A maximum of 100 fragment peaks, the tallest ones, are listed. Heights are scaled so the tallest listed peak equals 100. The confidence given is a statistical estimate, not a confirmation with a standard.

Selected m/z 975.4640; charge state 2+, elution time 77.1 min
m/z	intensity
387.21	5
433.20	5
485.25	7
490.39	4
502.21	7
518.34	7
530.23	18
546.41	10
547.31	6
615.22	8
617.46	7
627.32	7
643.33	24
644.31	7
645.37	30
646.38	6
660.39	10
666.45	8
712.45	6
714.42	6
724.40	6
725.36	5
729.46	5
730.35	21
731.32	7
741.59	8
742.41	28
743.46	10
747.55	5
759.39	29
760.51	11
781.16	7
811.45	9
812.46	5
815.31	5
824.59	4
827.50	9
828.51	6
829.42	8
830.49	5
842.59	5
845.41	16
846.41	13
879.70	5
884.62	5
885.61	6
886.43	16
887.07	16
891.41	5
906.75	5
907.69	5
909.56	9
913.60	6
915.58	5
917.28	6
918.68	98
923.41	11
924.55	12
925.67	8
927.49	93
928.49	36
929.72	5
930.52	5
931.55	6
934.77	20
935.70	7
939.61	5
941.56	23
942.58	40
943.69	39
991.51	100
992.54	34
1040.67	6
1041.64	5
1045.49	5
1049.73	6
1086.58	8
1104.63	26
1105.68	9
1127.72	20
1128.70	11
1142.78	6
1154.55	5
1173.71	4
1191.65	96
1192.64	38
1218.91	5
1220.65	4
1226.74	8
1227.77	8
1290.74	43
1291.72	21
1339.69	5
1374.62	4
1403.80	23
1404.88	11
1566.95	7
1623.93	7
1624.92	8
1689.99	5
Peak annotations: y4 490.39; y6 +QE 747.55; y8 +PM(+15.99) 991.51; y9 +I 1104.63; y10 +S 1191.65; y11 +V 1290.74; y12 +L 1403.80; y13 +Y 1566.95; y14 +G 1623.93; y16++ +PN(+0.98) 918.68; b5 547.31; b6 +L 660.39; b7 +V 759.39; y6-H2O 729.46; y6-NH3 730.35; y9-H2O 1086.58; y10-H2O 1173.71; y16-H2O++ 909.56; b5-NH3 530.23; b6-NH3 643.33; b7-NH3 742.41; b8-NH3 829.42; b9-H2O 941.56; b9-NH3 942.58; a9 931.55; b6-NH3 isotope 644.31; y6-NH3 isotope 731.32; b7-NH3 isotope 743.46; b7 isotope 760.51; b8-NH3 isotope 830.49; y8 isotope 992.54; y9 isotope 1105.68; y10 isotope 1192.64; y11 isotope 1291.72; y12 isotope 1404.88; y14 isotope 1624.92
Match: NPN(+0.98)GYLVSIPM(+15.99)QELDDK
How sure: 0.85
Lower-ranked matches: NPN(+0.98)GYLVSIP(+15.99)MQELDDK 0.10
The fragments leave the site open.
Chemical formula: C84H132N20O31S; Monoisotopic mass: 1948.9088 Da; Matched intensity: 56%; Bond coverage: 10 of 16; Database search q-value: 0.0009; Neutral mass: 1948.913 Da; Residues the ladder does not order: P2-N3, P10-M11, Q12-E13, L14-K17

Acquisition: The digestion used trypsin. Instrument = LTQ Orbitrap Velos; fragmentation = CID. MS2 resolution: low (0.5 m/z tolerance).